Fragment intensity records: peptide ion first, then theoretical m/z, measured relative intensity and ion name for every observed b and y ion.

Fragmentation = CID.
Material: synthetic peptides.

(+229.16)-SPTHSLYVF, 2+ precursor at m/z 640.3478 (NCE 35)
(326.684 2.0) b4(2+)
(370.200 7.0) b5(2+)
(426.742 23.0) b6(2+)
(428.218 1.0) y3
(508.274 100.0) b7(2+)
(515.303 2.0) b3
(557.808 93.0) b8(2+)
(652.362 3.0) b4
(739.394 2.0) b5
(765.393 1.0) y6
(852.478 6.0) b6
(1015.541 2.0) b7

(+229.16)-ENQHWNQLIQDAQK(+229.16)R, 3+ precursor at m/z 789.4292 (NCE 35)
(330.721 6.7) y3(2+)
(359.213 17.8) b1
(366.240 100.0) y4(2+)
(369.690 11.1) b4(2+)
(423.753 8.9) y5(2+)
(462.730 17.8) b5(2+)
(473.256 17.8) b2
(487.783 8.9) y6(2+)
(519.751 35.5) b6(2+)
(532.377 4.4) y2
(544.325 13.3) y7(2+)
(583.781 95.6) b7(2+)
(601.314 51.1) b3
(640.323 62.2) b8(2+)
(660.435 8.9) y3
(664.896 13.3) y9(2+)
(696.865 17.8) b9(2+)
(721.917 37.8) y10(2+)
(731.473 57.8) y4
(738.373 66.7) b4
(760.894 6.7) b10(2+)
(814.957 46.7) y11(2+)
(818.407 13.3) b11(2+)
(846.500 22.2) y5
(853.926 2.2) b12(2+)
(883.487 42.2) y12(2+)
(917.955 6.7) b13(2+)
(924.453 17.8) b5
(947.516 13.3) y13(2+)
(974.558 33.3) y6
(1004.537 46.7) y14(2+)
(1038.495 11.1) b6
(1087.642 35.5) y7
(1096.584 82.2) b14(2+)
(1166.554 6.7) b7
(1200.726 8.9) y8
(1279.638 6.7) b8
(1328.785 4.4) y9
(1392.722 6.7) b9
(1442.828 8.9) y10
(1635.808 24.4) b11

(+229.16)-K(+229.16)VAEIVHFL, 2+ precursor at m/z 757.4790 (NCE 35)
(416.229 9.0) y3
(443.792 5.0) b4(2+)
(500.334 13.0) b5(2+)
(515.298 2.0) y4
(549.868 43.0) b6(2+)
(587.428 2.0) b1
(618.397 100.0) b7(2+)
(628.382 3.0) y5
(686.497 3.0) b2
(691.932 61.0) b8(2+)
(886.576 7.0) b4
(999.660 11.0) b5
(1098.729 36.0) b6

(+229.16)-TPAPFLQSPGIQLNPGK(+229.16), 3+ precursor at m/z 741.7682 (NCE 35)
(265.679 2.8) y3(2+)
(322.700 1.4) y4(2+)
(331.218 6.9) b1
(376.276 61.1) y1
(428.271 2.8) b2
(433.297 9.7) y2
(443.271 2.8) y6(2+)
(499.308 18.1) b3
(499.813 5.6) y7(2+)
(528.324 4.2) y8(2+)
(530.350 100.0) y3
(576.851 73.6) y9(2+)
(596.361 6.9) b4
(620.367 19.4) y10(2+)
(644.393 44.4) y4
(684.396 26.4) y11(2+)
(757.477 22.2) y5
(814.472 2.8) y13(2+)
(856.513 15.3) b6
(862.998 5.6) y14(2+)
(885.536 15.3) y6
(898.517 1.4) y15(2+)
(947.043 26.4) y16(2+)
(984.572 30.6) b7
(998.620 2.8) y7
(1055.641 2.8) y8
(1071.604 43.1) b8
(1152.694 8.3) y9
(1225.678 2.8) b10
(1338.762 6.9) b11

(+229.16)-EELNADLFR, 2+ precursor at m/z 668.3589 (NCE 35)
(322.187 1.0) y2
(359.213 7.0) b1
(435.271 63.0) y3
(488.255 15.0) b2
(489.256 1.0) y8(2+)
(550.298 2.0) y4
(601.339 8.0) b3
(621.336 3.0) y5
(715.382 10.0) b4
(735.378 5.0) y6
(786.419 6.0) b5
(848.462 15.0) y7
(901.446 100.0) b6
(977.505 11.0) y8
(1014.531 18.0) b7
(1161.599 9.0) b8

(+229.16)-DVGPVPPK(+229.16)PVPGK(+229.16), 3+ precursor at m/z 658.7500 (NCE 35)
(345.197 10.0) b1
(376.276 4.0) y1
(433.297 1.0) y2
(444.266 7.0) b2
(501.287 10.0) b3
(530.350 41.0) y3
(542.368 7.0) y6(2+)
(590.895 5.0) y7(2+)
(598.340 3.0) b4
(624.889 64.0) b8(2+)
(629.418 2.0) y4
(639.421 100.0) y8(2+)
(673.416 1.0) b9(2+)
(688.955 1.0) y9(2+)
(697.408 33.0) b5
(722.950 34.0) b10(2+)
(726.471 29.0) y5
(737.482 4.0) y10(2+)
(765.992 12.0) y11(2+)
(815.526 7.0) y12(2+)
(1180.782 2.0) y7
(1277.835 2.0) y8

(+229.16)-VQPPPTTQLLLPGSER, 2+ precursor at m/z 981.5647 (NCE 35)
(329.239 20.0) b1
(448.215 1.0) y4
(457.297 57.0) b2
(545.268 33.0) y5
(554.350 4.0) b3
(651.403 1.0) b4
(656.367 1.0) y12(2+)
(658.352 11.0) y6
(704.893 23.0) y13(2+)
(753.420 29.0) y14(2+)
(771.436 6.0) y7
(849.503 3.0) b6
(884.520 5.0) y8
(950.551 3.0) b7
(1012.579 3.0) y9
(1078.609 2.0) b8
(1113.626 4.0) y10
(1191.693 4.0) b9
(1214.674 2.0) y11
(1304.778 10.0) b10
(1311.727 10.0) y12
(1408.779 19.0) y13
(1417.862 22.0) b11
(1505.832 100.0) y14
(1633.891 11.0) y15
(1788.010 3.0) b15

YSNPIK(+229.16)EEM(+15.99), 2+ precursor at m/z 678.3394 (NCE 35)
(251.103 3.0) b2
(295.096 7.0) y2
(365.146 8.0) b3
(424.138 7.0) y3
(447.744 1.0) y5(2+)
(462.198 4.0) b4
(466.774 2.0) b6(2+)
(496.270 81.0) y6(2+)
(531.295 12.0) b7(2+)
(553.292 100.0) y7(2+)
(575.282 11.0) b5
(595.816 68.0) b8(2+)
(596.808 63.0) y8(2+)
(781.396 49.0) y4
(894.480 8.0) y5
(932.540 51.0) b6
(991.533 69.0) y6
(1061.583 27.0) b7
(1105.576 3.0) y7
(1190.625 16.0) b8
(1192.608 5.0) y8

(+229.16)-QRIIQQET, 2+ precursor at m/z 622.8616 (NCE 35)
(249.108 24.0) y2
(358.229 22.0) b1
(370.753 4.0) b4(2+)
(377.167 2.0) y3
(434.782 11.0) b5(2+)
(444.251 11.0) y7(2+)
(498.811 38.0) b6(2+)
(505.225 24.0) y4
(514.330 12.0) b2
(563.333 100.0) b7(2+)
(627.414 2.0) b3
(740.498 8.0) b4
(868.557 8.0) b5
(887.495 17.0) y7
(996.615 4.0) b6
(1125.658 1.0) b7

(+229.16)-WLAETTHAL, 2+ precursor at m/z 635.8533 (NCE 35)
(340.198 6.0) y3
(416.250 8.0) b1
(441.246 2.0) y4
(529.334 3.0) b2
(534.787 69.0) b7(2+)
(542.293 4.0) y5
(570.306 100.0) b8(2+)
(600.371 2.0) b3
(729.413 7.0) b4
(742.373 1.0) y7
(830.461 5.0) b5
(855.457 1.0) y8
(931.509 21.0) b6